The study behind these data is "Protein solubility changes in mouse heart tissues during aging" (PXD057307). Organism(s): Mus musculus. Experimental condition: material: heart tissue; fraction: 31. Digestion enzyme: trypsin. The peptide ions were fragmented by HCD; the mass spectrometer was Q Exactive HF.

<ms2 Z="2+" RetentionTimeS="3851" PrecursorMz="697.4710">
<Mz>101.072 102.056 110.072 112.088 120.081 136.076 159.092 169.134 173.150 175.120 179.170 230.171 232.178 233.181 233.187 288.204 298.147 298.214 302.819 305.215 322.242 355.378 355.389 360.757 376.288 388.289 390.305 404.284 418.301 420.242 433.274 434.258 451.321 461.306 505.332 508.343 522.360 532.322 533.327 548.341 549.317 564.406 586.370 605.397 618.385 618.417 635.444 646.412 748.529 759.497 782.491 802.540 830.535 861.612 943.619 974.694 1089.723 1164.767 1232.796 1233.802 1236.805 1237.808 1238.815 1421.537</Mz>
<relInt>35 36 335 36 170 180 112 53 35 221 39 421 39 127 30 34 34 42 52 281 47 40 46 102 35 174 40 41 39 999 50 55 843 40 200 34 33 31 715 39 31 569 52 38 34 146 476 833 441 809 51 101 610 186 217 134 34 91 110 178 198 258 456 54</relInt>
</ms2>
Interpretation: (tmtpro)-DIILALK(tmtpro)
Estimated confidence: 0.99
Formula: C53[13C]14H118N10[15N]4O16
Error: +5.2 ppm
Cleavages seen: 6 of 6
Organism: Mus musculus
Measured neutral mass: 1392.927 Da
Order not shown by the fragments: none
Marked peaks:
298.214,internal ILA
305.215,cleaved tag
420.242,b1
451.321,y1
505.332,a2
533.327,b2
564.406,y2
618.417,a3
635.444,y3
646.412,b3
748.529,y4
759.497,b4
802.540,a5
830.535,b5
861.612,y5
943.619,b6
974.694,y6